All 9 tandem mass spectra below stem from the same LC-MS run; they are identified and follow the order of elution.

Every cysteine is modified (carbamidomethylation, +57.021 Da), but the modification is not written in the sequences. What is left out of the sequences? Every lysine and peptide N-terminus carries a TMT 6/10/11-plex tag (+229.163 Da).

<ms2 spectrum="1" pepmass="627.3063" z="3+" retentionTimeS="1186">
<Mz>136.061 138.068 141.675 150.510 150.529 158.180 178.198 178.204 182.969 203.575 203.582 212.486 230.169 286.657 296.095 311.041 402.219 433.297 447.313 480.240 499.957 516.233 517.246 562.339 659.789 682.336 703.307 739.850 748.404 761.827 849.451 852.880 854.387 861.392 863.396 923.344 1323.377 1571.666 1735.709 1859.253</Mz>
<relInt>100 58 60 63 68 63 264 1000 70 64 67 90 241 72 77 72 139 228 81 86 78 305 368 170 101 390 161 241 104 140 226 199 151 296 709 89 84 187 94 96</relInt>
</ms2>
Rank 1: GDDGERGDTGEEGK - firm
Labelled peaks:
682.336  y11++
517.246  b3
516.233  b8++
230.169  tag ion
739.850  y12++
433.297  y2
849.451  y6
562.339  y3
703.307  b5
402.219  b2
748.404  y5
659.789  b11++

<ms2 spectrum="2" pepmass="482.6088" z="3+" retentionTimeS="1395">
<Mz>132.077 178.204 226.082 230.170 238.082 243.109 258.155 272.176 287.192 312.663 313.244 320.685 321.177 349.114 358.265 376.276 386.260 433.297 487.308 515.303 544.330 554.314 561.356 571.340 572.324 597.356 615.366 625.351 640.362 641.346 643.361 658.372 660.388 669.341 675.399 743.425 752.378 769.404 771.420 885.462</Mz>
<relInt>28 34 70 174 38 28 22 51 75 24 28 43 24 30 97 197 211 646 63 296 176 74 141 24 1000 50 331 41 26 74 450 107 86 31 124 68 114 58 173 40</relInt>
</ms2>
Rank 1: GVEGAQNQGK - firm
Labelled peaks:
572.324  b4
433.297  y2
643.361  b5
615.366  a5
515.303  b3
386.260  b2
376.276  y1
544.330  y3-NH3
230.170  tag ion
771.420  b6
561.356  y3
675.399  y4
658.372  y4-NH3
358.265  a2
287.192  b1
554.314  b4-H2O
743.425  a6
487.308  a3
625.351  b5-H2O
885.462  b7
243.109  int(QN)

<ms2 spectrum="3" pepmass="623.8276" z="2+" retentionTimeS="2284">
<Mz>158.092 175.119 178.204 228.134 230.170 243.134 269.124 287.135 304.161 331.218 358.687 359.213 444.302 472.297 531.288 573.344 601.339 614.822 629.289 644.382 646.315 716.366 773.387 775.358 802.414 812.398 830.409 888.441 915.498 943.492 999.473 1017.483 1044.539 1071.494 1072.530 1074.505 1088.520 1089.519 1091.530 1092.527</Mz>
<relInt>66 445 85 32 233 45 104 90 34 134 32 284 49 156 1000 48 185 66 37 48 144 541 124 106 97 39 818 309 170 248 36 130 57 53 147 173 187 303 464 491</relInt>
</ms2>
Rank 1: ELEDGGLER - firm
Labelled peaks:
531.288  y5
830.409  b6
716.366  b4
175.119  y1
888.441  y8
359.213  b1
943.492  b7
230.170  tag ion
601.339  b3
915.498  a7
472.297  b2
1072.530  b8
646.315  y6
331.218  a1
773.387  b5
775.358  y7
802.414  a6
287.135  y2-NH3
158.092  y1-NH3
614.822  parent-H2O++
1044.539  a8
444.302  a2
573.344  a3
243.134  int(LE)
812.398  b6-H2O
629.289  y6-NH3
304.161  y2
228.134  int(GGL)

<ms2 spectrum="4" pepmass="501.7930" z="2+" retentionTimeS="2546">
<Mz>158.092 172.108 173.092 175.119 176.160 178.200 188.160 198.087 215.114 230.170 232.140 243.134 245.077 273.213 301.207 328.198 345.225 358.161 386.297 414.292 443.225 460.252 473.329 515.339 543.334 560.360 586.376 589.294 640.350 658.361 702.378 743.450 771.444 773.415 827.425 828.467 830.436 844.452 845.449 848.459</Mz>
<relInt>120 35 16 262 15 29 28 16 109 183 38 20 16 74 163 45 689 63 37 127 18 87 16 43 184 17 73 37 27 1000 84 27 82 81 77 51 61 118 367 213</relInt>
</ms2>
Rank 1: ALEDLGR - firm
Labelled peaks:
658.361  b4
345.225  y3
175.119  y1
543.334  b3
230.170  tag ion
301.207  b1
414.292  b2
158.092  y1-NH3
215.114  y2-NH3
460.252  y4
702.378  y6
771.444  b5
273.213  a1
358.161  int(LED)
828.467  b6
328.198  y3-NH3
515.339  a3
232.140  y2
589.294  y5
386.297  a2
743.450  a5
640.350  b4-H2O
243.134  int(LE)
443.225  y4-NH3
245.077  int(ED)

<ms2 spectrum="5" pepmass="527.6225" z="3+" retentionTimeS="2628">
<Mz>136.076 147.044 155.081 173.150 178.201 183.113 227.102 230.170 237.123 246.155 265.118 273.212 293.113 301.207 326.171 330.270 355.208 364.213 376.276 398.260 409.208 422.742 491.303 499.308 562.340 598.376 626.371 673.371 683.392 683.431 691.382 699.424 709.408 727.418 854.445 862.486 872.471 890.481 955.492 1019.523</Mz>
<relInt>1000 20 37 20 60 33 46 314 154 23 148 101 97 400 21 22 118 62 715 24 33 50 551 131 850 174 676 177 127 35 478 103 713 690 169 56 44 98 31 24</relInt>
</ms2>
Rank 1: APEVTYEADK - firm
Labelled peaks:
136.076  immonium Y
562.340  y3
376.276  y1
709.408  b5-H2O
727.418  b5
626.371  b4
491.303  y2
691.382  y4
301.207  b1
230.170  tag ion
673.371  y4-H2O
598.376  a4
854.445  y5
237.123  int(TY-CO)
265.118  int(TY)
499.308  a3
699.424  a5
273.212  a1
890.481  b6
293.113  int(YE)
862.486  a6
227.102  int(PE)
872.471  b6-H2O
955.492  y6
398.260  b2
1019.523  b7
246.155  y2++
326.171  int(PEV)

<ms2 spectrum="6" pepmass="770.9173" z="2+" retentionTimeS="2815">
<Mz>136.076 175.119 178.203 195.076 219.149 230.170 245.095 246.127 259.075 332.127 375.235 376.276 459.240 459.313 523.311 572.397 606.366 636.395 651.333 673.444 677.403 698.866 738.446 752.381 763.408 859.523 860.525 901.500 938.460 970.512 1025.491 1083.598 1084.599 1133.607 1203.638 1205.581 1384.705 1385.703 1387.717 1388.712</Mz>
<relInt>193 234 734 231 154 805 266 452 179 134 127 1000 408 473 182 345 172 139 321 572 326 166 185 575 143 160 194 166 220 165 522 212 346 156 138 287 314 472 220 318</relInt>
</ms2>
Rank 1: NDIGATVHELSR - good
Labelled peaks:
230.170  tag ion
459.240  b2
175.119  y1
375.235  y3

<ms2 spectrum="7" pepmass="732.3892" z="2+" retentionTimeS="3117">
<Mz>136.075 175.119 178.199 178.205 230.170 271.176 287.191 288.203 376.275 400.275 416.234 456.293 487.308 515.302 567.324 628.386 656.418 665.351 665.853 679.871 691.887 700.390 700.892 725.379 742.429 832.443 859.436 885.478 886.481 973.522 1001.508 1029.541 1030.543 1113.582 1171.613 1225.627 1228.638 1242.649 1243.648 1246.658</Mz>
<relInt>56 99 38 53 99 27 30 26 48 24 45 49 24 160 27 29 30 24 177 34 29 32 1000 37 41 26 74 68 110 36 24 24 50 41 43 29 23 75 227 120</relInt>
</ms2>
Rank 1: GLDSEQLGM[Oxidation]LR - firm
Labelled peaks:
515.302  b3
175.119  y1
230.170  tag ion
859.436  b6
885.478  y8-CH4SO
700.390  parent-CH4SO++
287.191  b1
271.176  y2-NH3
288.203  y2
400.275  b2
1029.541  b8
487.308  a3

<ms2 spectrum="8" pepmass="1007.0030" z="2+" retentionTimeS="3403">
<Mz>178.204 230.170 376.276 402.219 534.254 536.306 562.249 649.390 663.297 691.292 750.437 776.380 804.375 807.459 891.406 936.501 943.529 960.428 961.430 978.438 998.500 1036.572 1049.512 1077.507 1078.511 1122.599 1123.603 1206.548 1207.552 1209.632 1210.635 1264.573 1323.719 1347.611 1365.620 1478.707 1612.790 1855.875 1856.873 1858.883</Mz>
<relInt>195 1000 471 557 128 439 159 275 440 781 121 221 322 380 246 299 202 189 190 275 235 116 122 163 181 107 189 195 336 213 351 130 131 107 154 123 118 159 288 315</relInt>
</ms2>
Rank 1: GDCEISSVEGTLCK - firm
Labelled peaks:
230.170  tag ion
691.292  b4
402.219  b2
376.276  y1
663.297  a4
536.306  y2
807.459  y5
804.375  b5
936.501  y6
649.390  y3
978.438  b7
891.406  b6
998.500  parent-NH3++
776.380  a5
1209.632  y9
1206.548  b9
961.430  b7-H2O M+1
960.428  b7-H2O
1078.511  b8 M+1
1077.507  b8
562.249  b3
534.254  a3
1049.512  a8
750.437  y4
1122.599  y8

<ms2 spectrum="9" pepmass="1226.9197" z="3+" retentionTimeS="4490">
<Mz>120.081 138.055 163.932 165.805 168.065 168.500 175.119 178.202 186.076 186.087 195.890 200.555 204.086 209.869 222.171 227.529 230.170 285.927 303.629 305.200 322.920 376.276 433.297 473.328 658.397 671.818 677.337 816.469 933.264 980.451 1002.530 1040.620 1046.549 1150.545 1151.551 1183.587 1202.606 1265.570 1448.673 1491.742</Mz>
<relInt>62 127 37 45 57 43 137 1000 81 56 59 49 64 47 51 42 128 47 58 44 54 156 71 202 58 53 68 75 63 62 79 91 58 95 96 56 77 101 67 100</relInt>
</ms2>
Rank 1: LVSESAGEDEDSASNGPAEILLDGLSSENPYGAR - good
Labelled peaks:
175.119  y1
230.170  tag ion
1265.570  y12
1491.742  y14
1151.551  y11 M+1
1150.545  y11
1002.530  b8
816.469  b6
677.337  y6
1448.673  b12
980.451  y9
658.397  b4

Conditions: Species sampled: Mus musculus. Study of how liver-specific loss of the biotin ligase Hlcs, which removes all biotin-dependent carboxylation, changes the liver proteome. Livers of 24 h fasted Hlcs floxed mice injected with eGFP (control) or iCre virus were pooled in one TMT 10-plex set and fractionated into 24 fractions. Recorded for this sample: run type: fraction series; material: liver; genotype: Hlcs floxed; time: 24 h fasted; tmt mix: eGFP-injected control and iCre-injected Hlcs liver knockout; fraction: 17. Peptides were generated by digestion with trypsin. Data were collected with HCD fragmentation on Orbitrap Fusion Lumos.